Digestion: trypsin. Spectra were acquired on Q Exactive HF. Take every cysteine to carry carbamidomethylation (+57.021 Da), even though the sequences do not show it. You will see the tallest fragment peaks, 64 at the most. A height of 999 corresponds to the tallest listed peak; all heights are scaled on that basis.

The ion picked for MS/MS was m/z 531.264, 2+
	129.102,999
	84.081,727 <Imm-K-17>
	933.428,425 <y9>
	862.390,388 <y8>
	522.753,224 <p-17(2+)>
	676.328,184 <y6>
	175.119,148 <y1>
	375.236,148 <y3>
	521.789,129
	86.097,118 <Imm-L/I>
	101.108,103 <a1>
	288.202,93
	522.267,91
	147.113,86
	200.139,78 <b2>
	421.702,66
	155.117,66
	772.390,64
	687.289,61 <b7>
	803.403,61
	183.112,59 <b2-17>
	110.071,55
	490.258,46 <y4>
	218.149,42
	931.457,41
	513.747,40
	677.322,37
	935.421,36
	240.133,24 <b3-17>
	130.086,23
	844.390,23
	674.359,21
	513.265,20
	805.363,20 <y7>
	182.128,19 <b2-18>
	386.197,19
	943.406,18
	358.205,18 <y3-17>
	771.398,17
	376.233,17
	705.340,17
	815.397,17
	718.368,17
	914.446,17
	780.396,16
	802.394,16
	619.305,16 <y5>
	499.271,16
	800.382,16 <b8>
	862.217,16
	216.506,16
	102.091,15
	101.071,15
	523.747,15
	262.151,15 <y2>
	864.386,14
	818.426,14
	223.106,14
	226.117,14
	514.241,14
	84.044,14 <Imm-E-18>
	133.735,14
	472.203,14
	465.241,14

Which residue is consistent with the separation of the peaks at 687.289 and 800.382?
The observed gap, 113.093, agrees with the residue mass of leucine or isoleucine (L/I), 113.084.

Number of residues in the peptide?
10 residues in total.

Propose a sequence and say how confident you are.
KAGEGEDLSR
Assignment confidence: 99%